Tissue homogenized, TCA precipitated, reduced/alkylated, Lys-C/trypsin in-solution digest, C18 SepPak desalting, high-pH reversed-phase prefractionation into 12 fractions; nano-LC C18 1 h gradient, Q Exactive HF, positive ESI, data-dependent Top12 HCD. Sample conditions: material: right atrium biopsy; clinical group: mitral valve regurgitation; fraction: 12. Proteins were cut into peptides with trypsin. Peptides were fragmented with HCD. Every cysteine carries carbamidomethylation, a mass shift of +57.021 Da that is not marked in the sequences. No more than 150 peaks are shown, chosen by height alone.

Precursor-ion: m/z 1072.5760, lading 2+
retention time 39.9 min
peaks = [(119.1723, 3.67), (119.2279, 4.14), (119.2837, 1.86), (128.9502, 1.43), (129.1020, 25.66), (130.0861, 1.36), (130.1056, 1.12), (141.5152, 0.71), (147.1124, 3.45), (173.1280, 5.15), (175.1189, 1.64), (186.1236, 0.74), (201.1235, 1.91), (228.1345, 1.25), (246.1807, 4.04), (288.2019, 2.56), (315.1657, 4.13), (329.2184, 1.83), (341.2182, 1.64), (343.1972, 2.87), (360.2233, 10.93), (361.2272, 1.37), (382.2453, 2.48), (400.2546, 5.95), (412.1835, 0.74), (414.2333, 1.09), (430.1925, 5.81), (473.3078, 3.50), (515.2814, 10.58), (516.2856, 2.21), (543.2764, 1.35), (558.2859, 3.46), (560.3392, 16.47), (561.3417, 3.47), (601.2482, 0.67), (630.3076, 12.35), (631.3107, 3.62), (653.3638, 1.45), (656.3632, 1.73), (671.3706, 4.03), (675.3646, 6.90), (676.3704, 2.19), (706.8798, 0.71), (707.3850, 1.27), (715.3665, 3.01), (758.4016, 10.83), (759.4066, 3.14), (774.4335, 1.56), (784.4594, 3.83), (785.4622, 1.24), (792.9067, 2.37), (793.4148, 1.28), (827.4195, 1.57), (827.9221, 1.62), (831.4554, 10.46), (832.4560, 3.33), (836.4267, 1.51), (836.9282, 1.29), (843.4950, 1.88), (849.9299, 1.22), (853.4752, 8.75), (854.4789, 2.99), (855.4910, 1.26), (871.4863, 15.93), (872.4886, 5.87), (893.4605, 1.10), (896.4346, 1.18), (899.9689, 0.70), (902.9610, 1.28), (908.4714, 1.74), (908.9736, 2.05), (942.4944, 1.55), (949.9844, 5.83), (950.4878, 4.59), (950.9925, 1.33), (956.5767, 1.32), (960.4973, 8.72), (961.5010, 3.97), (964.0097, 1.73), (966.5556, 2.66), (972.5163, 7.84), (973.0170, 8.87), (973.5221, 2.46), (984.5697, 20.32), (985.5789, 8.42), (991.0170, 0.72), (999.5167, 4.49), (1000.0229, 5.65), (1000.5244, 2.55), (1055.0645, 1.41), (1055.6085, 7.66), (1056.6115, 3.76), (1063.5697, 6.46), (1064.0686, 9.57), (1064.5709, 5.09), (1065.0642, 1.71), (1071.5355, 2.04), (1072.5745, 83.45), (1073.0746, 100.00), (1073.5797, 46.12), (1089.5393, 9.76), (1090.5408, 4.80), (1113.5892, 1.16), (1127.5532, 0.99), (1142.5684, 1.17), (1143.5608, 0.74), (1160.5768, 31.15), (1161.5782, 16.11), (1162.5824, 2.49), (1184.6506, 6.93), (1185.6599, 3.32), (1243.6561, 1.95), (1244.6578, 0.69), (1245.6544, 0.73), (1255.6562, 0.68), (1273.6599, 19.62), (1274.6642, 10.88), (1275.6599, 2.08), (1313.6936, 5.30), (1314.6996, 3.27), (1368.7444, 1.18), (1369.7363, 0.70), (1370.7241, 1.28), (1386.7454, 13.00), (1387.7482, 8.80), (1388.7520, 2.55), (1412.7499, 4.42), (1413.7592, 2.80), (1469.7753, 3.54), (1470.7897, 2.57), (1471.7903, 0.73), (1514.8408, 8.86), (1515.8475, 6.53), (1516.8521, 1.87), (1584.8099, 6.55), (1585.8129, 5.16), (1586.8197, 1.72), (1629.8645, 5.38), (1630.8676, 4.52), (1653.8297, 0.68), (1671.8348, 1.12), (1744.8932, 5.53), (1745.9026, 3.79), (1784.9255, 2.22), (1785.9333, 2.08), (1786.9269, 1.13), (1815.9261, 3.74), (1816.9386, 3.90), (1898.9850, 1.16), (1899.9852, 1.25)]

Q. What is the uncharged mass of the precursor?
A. Neutral mass = 2 × (m/z − 1.00728) = 2143.137 Da.

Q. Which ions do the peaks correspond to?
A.
y(1) +K 147.1124
y(2) +V 246.1807
y(3) +N 360.2233
y(4) +L 473.3078
y(5) +S 560.3392
y(6) +D 675.3646
y(7) +V 774.4335
y(8) +G 831.4554
y(9) +E 960.4973
y(10) +E 1089.5393
y(11) +A 1160.5768
y(12) +I 1273.6599
y(13) +L 1386.7454
y(14) +K 1514.8408
y(15) +D 1629.8645
y(16) +D 1744.8932
y(17) +A 1815.9261
y(17) 2+ 908.4714
y(18) 2+ +K 972.5163
b(2) +SI 201.1235
b(3) +K 329.2184
b(4) +A 400.2546
b(5) +D 515.2814
b(6) +D 630.3076
b(7) +K 758.4016
b(8) +L 871.4863
b(9) +I 984.5697
b(10) +A 1055.6085
b(11) +E 1184.6506
b(12) +E 1313.6936
b(13) +G 1370.7241
b(14) +V 1469.7753
b(15) +D 1584.8099
b(15) 2+ 792.9067
b(16) +S 1671.8348
b(16) 2+ 836.4267
b(17) +L 1784.9255
b(18) 2+ +N 949.9844
b(19) 2+ +V 999.5167
y(1)-H2O 129.1020
y(1)-NH3 130.0861
y(3)-NH3 343.1972
y(9)-H2O 942.4944
y(11)-H2O 1142.5684
y(12)-H2O 1255.6562
y(13)-H2O 1368.7444
y(18)-NH3 2+ 964.0097
b(4)-H2O 382.2453
b(8)-H2O 853.4752
b(9)-H2O 966.5556
b(16)-H2O 1653.8297
b(16)-H2O 2+ 827.4195
b(19)-NH3 2+ 991.0170
a(2) 173.1280
a(8) 843.4950
a(9) 956.5767
p-H2O 2+ 1063.5697
p-NH3 2+ 1064.0686
p 2+ 1072.5745
int(LN) 228.1345
int(KAD) 315.1657
int(SLNV) 414.2333
int(KADD) 430.1925
y(1)-H2O 13C 130.1056
y(3) 13C 361.2272
b(5) 13C 516.2856
y(5) 13C 561.3417
b(6) 13C 631.3107
y(6) 13C 676.3704
b(7) 13C 759.4066
b(15) 2+ 13C 793.4148
b(16)-H2O 2+ 13C 827.9221
y(8) 13C 832.4560
b(16) 2+ 13C 836.9282
b(8)-H2O 13C 854.4789
b(8) 13C 872.4886
y(17) 2+ 13C 908.9736
b(18) 2+ 13C 950.4878
b(18) 2+ 13C2 950.9925
y(9) 13C 961.5010
y(18) 2+ 13C 973.0170
y(18) 2+ 13C2 973.5221
b(9) 13C 985.5789
b(19) 2+ 13C 1000.0229
b(19) 2+ 13C2 1000.5244
b(10) 13C 1056.6115
p-NH3 2+ 13C 1064.5709
p-NH3 2+ 13C2 1065.0642
p 2+ 13C 1073.0746
p 2+ 13C2 1073.5797
y(10) 13C 1090.5408
y(11) 13C 1161.5782
y(11) 13C2 1162.5824
b(11) 13C 1185.6599
y(12) 13C 1274.6642
y(12) 13C2 1275.6599
b(12) 13C 1314.6996
y(13)-H2O 13C 1369.7363
y(13) 13C 1387.7482
y(13) 13C2 1388.7520
b(14) 13C 1470.7897
b(14) 13C2 1471.7903
y(14) 13C 1515.8475
y(14) 13C2 1516.8521
b(15) 13C 1585.8129
b(15) 13C2 1586.8197
y(15) 13C 1630.8676
y(16) 13C 1745.9026
b(17) 13C 1785.9333
b(17) 13C2 1786.9269
y(17) 13C 1816.9386

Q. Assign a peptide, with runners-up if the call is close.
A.
#1 SIKADDKLIAEEGVDSLNVK [secure, 99%]

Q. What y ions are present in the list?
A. y1, y2, y3, y4, y5, y6, y7, y8, y9, y10, y11, y12, y13, y14, y15, y16, y17 and y18.

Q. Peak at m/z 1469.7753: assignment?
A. m/z 1469.7753 represents b(14), namely the first 14 residues (SIKADDKLIAEEGV), charge 1+.